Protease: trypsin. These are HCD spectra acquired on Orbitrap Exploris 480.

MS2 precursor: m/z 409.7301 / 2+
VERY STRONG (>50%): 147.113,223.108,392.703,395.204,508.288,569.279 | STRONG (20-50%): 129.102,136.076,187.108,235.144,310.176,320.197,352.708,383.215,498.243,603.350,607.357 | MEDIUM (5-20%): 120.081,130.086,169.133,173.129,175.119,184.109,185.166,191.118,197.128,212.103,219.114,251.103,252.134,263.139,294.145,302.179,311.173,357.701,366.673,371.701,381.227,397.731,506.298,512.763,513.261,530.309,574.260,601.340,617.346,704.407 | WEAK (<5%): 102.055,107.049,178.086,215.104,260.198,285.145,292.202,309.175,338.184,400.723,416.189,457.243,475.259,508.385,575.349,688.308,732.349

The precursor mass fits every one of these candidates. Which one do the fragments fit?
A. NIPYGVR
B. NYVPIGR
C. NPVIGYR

Option: C; peptide: NPVIGYR. The b and y ion matches total 3 for A, 3 for B and 9 for C.

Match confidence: near certain
Explained peaks: 136.08 Y immonium; 175.12 y1; 184.11 a2; 212.10 b2; 294.15 b3-NH3; 311.17 b3; 338.18 y2; 352.71 y6(2+); 395.20 y3; 400.72 precursor-H2O(2+); 508.29 y4; 607.36 y5; 704.41 y6